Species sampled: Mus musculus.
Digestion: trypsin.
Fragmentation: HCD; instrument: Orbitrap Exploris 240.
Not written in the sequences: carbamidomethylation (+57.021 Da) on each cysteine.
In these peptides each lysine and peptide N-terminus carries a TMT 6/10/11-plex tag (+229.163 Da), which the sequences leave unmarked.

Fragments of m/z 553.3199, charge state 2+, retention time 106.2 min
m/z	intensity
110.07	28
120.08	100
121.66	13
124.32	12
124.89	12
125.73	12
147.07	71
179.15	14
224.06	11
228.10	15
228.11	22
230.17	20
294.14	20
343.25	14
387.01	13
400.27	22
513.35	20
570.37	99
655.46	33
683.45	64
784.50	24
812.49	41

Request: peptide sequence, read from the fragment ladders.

With a charge of 2+, the precursor at m/z 553.3199 amounts to 1104.625 Da as a neutral molecule.

b series, read from the N-terminus, beginning at a proton (1.007):
b1 343.25: +342.24 = L/I with the terminal +229.16
b2 400.27: +57.02 = G
b3 513.35: +113.08 = L/I
b4 570.37: +57.02 = G
b5 683.45: +113.08 = L/I
b6 812.49: +129.04 = E
Remainder from the last b ion to MH+ minus water: 275.13 = a gap that may be F + Q (this step gives no order)

Together the steps give LGLGLE<gap 275.13>, with each open stretch written as its mass. L stands for leucine or isoleucine, which have the same mass.

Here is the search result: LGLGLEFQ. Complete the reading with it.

275.13: FQ, 275.127 by calculation
Its calculated mass is 1104.638 Da, and the precursor gives 1104.625.

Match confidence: near certain, 99%
Assignments: F immonium at 120.08, b4 at 570.37, y1 at 147.07, b5 at 683.45, b6 at 812.49, a5 at 655.46, a6 at 784.50, b2 at 400.27, tag ion at 230.17, y2 at 294.14, b3 at 513.35, b1 at 343.25